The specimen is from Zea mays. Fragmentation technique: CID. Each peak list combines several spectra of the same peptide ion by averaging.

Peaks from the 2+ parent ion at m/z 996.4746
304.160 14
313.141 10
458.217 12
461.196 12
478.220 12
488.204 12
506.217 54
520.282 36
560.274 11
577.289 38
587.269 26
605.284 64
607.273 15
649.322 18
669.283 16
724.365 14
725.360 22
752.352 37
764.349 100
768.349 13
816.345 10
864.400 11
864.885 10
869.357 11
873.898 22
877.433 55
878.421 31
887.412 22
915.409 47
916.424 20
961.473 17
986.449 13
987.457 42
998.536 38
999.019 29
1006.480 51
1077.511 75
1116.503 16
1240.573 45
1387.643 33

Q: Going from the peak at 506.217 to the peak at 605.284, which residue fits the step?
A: For a gap of 99.067, the match is valine (V), with residue mass 99.068.

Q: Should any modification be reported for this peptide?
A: Yes, list deamidation on N12.

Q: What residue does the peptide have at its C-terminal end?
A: The residue is arginine (R).

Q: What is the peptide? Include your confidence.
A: FVSDGVFYAELN[Deamidated]EMLTR
Estimated confidence: high

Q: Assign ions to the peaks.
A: 520.282: y4, 649.322: y5, 764.349: y6, 877.433: y7, 1006.480: y8, 1077.511: y9, 1240.573: y10, 1387.643: y11, 506.217: b5, 605.284: b6, 752.352: b7, 915.409: b8, 986.449: b9, 864.400: y15-H2O++, 864.885: y15-NH3++, 488.204: b5-H2O, 587.269: b6-H2O, 478.220: a5, 577.289: a6, 724.365: a7, 887.412: a8, 987.457: p-H2O++, 304.160: internal-GVF, 916.424: b8 13C

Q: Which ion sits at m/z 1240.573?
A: Identity of m/z 1240.573: y10 - the last 10 residues (YAELNEMLTR), charge 1+.

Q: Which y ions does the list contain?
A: y4, y5, y6, y7, y8, y9, y10 and y11.